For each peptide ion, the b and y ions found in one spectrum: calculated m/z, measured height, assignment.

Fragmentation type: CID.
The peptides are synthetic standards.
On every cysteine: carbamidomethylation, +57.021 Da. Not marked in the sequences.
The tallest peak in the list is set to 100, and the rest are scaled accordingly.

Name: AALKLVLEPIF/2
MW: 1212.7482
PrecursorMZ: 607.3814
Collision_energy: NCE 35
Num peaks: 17
279.170 5 y2
376.223 65 y3
384.261 2 b4
468.300 23 b9++
497.345 4 b5
505.266 41 y4
524.842 36 b10++
536.344 6 y9++
571.863 6 y10++
596.413 17 b6
618.350 7 y5
709.497 54 b7
717.418 4 y6
830.502 4 y7
838.540 100 b8
935.592 2 b9
1048.677 19 b10

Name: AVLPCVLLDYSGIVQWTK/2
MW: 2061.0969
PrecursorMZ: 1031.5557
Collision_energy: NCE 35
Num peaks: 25
434.240 3 y3
562.298 4 y4
640.349 3 b6
661.367 6 y5
753.433 6 b7
774.451 2 y6
831.472 7 y7
866.517 7 b8
889.961 100 y15++
918.504 6 y8
946.503 21 y16++
981.544 5 b9
1081.568 6 y9
1144.607 5 b10
1196.595 9 y10
1231.639 6 b11
1288.661 2 b12
1309.679 7 y11
1401.745 7 b13
1422.763 5 y12
1500.813 7 b14
1521.831 1 y13
1628.872 3 b15
1778.915 3 y15
1814.951 2 b16

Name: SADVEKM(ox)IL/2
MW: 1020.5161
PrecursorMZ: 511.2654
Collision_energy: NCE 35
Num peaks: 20
159.076 3 b2
245.186 6 y2
260.662 1 y4++
274.103 14 b3
315.658 2 b6++
373.172 9 b4
374.717 3 y6++
389.176 22 b7++
392.221 5 y3
432.231 31 y7++
445.718 100 b8++
467.749 12 y8++
502.214 70 b5
520.316 6 y4
630.309 5 b6
649.359 28 y5
748.427 9 y6
777.345 49 b7
863.454 17 y7
890.429 62 b8

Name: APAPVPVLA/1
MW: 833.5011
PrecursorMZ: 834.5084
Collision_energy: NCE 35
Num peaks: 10
337.187 8 b4
399.260 79 y4
436.255 82 b5
498.329 2 y5
533.308 3 b6
595.381 99 y6
632.377 75 b7
666.419 22 y7
745.461 100 b8
763.471 8 y8

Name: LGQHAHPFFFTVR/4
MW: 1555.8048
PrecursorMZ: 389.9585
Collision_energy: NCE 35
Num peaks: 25
171.113 3 b2
175.119 2 y1
188.121 4 y3++
261.655 9 y4++
274.187 17 y2
296.821 9 b8+++
299.171 14 b3
322.667 23 b6++
335.190 5 y5++
345.843 6 b9+++
371.193 2 b7++
374.535 3 y9+++
375.235 44 y3
420.221 1 y10+++
428.549 4 b11+++
436.230 1 b4
444.727 19 b8++
457.250 18 y7++
481.914 9 y12+++
518.262 100 b9++
522.303 10 y4
591.796 31 b10++
642.320 2 b11++
644.326 3 b6
669.372 4 y5

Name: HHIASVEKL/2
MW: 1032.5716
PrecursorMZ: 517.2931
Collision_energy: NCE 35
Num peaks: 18
230.127 1 b4++
244.658 1 y4++
260.197 10 y2
275.125 42 b2
388.209 14 b3
389.239 10 y3
448.764 100 y8++
451.746 45 b8++
459.246 11 b4
488.308 5 y4
546.278 4 b5
575.340 5 y5
645.347 13 b6
646.377 21 y6
759.461 47 y7
774.389 67 b7
896.520 10 y8
902.484 4 b8

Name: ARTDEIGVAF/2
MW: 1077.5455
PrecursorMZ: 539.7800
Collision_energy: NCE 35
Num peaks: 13
166.086 15 y1
228.146 2 b2
237.123 47 y2
336.192 1 y3
393.213 6 y4
421.722 31 b8++
457.241 89 b9++
506.297 3 y5
573.263 4 b5
686.347 13 b6
743.368 6 b7
842.437 100 b8
913.474 34 b9

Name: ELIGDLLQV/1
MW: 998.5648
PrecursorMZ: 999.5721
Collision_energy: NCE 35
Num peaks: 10
356.218 9 b3
359.229 4 y3
472.313 7 y4
528.266 14 b5
587.340 2 y5
641.350 55 b6
644.361 12 y6
754.435 98 b7
757.445 30 y7
882.493 100 b8

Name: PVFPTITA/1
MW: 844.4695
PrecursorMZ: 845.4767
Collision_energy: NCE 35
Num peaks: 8
304.187 2 y3
344.197 11 b3
441.250 11 b4
502.287 94 y5
542.297 11 b5
649.356 62 y6
655.381 100 b6
756.429 50 b7